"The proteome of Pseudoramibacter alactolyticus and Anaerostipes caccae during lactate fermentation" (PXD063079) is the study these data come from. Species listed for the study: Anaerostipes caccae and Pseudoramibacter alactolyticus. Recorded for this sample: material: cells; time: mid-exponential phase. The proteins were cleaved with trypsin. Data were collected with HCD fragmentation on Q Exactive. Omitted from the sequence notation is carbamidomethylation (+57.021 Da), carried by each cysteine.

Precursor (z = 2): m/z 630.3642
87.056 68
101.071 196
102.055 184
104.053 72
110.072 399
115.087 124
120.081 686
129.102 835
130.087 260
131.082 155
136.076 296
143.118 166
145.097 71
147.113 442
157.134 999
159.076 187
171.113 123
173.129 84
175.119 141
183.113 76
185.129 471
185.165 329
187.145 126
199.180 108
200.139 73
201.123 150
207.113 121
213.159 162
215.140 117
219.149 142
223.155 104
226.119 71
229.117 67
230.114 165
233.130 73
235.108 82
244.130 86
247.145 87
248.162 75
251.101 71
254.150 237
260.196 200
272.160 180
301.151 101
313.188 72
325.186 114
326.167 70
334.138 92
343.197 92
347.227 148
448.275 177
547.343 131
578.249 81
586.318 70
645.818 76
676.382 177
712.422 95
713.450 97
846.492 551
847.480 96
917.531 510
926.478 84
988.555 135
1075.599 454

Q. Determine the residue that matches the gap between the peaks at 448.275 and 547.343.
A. Observed difference: 99.068. Matching residue: valine (V). Residue mass: 99.068.

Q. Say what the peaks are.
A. 147.113: y_1 | 260.196: y_2 | 347.227: y_3 | 448.275: y_4 | 547.343: y_5 | 676.382: y_6 | 846.492: y_8 | 917.531: y_9 | 988.555: y_10 | 1075.599: y_11 | 185.129: b_2 | 272.160: b_3 | 343.197: b_4 | 129.102: y_1-H2O | 130.087: y_1-NH3 | 254.150: b_3-H2O | 325.186: b_4-H2O | 157.134: a_2 | 131.082: int(SA-CO) | 143.118: int(GL-CO) | 159.076: int(SA) | 171.113: int(GL) | 173.129: int(LS-CO) | 183.113: int(LS-H2O) | 201.123: int(LS) | 229.117: int(EV) | 230.114: int(SAA) | 313.188: int(AAGL) | 102.055: E immonium

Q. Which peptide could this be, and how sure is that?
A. ALSAAGLEVTSIK, 99%

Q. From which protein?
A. Small ribosomal subunit protein uS11 (rpsK, B0MGW2, Anaerostipes caccae), residues 100 to 112.

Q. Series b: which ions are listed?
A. b2, b3 and b4.

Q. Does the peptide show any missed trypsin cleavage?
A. Missed cleavages: none.

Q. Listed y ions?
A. y1, y2, y3, y4, y5, y6, y8, y9, y10 and y11.